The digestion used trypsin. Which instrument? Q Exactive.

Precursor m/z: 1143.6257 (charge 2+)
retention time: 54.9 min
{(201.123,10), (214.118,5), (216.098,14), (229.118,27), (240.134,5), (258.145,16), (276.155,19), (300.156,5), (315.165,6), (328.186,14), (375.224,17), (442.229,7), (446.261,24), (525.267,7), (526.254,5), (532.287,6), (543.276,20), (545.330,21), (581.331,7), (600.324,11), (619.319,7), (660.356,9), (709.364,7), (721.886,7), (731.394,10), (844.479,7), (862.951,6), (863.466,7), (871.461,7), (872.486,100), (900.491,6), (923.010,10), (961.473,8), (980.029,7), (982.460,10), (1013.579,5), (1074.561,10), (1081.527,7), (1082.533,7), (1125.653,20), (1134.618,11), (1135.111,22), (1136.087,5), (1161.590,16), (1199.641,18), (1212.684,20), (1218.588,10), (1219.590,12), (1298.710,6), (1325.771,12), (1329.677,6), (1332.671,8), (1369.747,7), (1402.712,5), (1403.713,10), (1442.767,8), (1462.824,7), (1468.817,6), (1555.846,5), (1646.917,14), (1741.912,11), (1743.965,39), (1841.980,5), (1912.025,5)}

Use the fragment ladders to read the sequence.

The 2+ precursor at m/z 1143.6257 corresponds to a neutral mass of 2285.237 Da.

y-ion series, C-terminus onward, starting at 19.018 (water plus a proton):
y2 276.155: +257.137 = perhaps E + K, or R + T (order unknown)
y3 375.224: +99.069 = V
y4 446.261: +71.037 = A
y5 545.330: +99.069 = V
y6 660.356: +115.026 = D
y7 731.394: +71.038 = A
y8 844.479: +113.085 = L/I
y? 1125.653: +281.174 = an unassigned stretch
y? 1212.684: +87.031 = S
y? 1325.771: +113.087 = L/I
y? 1462.824: +137.053 = H
y? 1646.917: +184.093 = perhaps P + S (order unknown)
y? 1743.965: +97.048 = P
From the last y ion to the whole peptide (MH+): 542.28 = an unassigned stretch

The b-ion series, read from the N-terminus, with a start of 1.007 (one proton):
b2 229.118: +228.111 = perhaps D + L/I, or E + V, or M + P (order unknown)
b3 328.186: +99.068 = V
b4 442.229: +114.043 = N
b5 543.276: +101.047 = T
b? 961.473: +418.197 = an unassigned stretch
b? 1074.561: +113.088 = L/I
b? 1161.590: +87.029 = S
b? 1329.677: +168.087 = perhaps A + P (order unknown)
b? 1442.767: +113.090 = L/I
b? 1555.846: +113.079 = L/I
b? 1741.912: +186.066 = perhaps W, or A + D, or E + G (order unknown)
b? 1912.025: +170.113 = perhaps A + V, or G + L/I (order unknown)
Interval from the last b ion to the full peptide (MH+ less H2O): 356.21 = an unassigned stretch

Partial sequence: [228.111]VNTP[184.093]HLS[168.087]LLADVAV[257.137]. Mass does not tell L from I, so L stands for either.

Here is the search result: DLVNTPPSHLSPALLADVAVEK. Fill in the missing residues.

- DL: calculated 228.111, observed 228.111
- PS: calculated 184.085, observed 184.093
- PA: calculated 168.090, observed 168.087
- EK: calculated 257.138, observed 257.137
The whole peptide comes to 2285.227 Da, against 2285.237 measured.

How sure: 0.99
Ions assigned:
m/z 201.123: a2
m/z 214.118: internal-VN
m/z 216.098: internal-NT
m/z 229.118: b2
m/z 258.145: y2-H2O
m/z 276.155: y2
m/z 300.156: internal-LAD
m/z 315.165: internal-VNT
m/z 328.186: b3
m/z 375.224: y3
m/z 442.229: b4
m/z 446.261: y4
m/z 525.267: b5-H2O
m/z 526.254: b5-NH3
m/z 532.287: internal-PPSHL
m/z 543.276: b5
m/z 545.330: y5
m/z 581.331: internal-PALLAD
m/z 619.319: internal-PPSHLS
m/z 660.356: y6
m/z 721.886: b14^2+
m/z 731.394: y7
m/z 844.479: y8
m/z 862.951: b17-NH3^2+
m/z 871.461: b17^2+
m/z 872.486: y17^2+
m/z 923.010: y18^2+
m/z 961.473: b9
m/z 980.029: y19^2+
m/z 1074.561: b10
m/z 1125.653: y11
m/z 1134.618: prec-H2O^2+
m/z 1135.111: prec-NH3^2+
m/z 1161.590: b11
m/z 1212.684: y12
m/z 1325.771: y13
m/z 1329.677: b13
m/z 1442.767: b14
m/z 1462.824: y14
m/z 1555.846: b15
m/z 1646.917: y16
m/z 1741.912: b17
m/z 1743.965: y17
m/z 1912.025: b19